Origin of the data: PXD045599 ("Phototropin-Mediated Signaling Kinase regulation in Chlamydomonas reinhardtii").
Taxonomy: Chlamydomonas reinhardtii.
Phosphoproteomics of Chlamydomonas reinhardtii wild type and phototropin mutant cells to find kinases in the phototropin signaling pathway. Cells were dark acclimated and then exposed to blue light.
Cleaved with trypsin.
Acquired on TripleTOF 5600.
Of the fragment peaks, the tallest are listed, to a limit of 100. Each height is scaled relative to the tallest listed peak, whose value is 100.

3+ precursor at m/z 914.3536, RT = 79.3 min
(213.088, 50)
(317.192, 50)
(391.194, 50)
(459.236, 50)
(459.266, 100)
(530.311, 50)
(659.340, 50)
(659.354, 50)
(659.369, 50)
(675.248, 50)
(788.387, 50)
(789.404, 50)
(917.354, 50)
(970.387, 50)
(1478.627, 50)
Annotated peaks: y(3) +AAR (317.192), y(5) +AA (459.266), y(6) +A (530.311), y(7) +E (659.354), y(8) +E (788.387), b(10) (917.354), internal PD (213.088)
Ranking:
  GGWSDGEGNGAPDY[+79.9663]DS[+79.9663]DIEEAAAAAR - less likely
  GGWS[+79.9663]DGEGNGAPDYDS[+79.9663]DIEEAAAAAR - less likely
  GGWS[+79.9663]DGEGNGAPDY[+79.9663]DSDIEEAAAAAR - less likely
The site of the modification is ambiguous.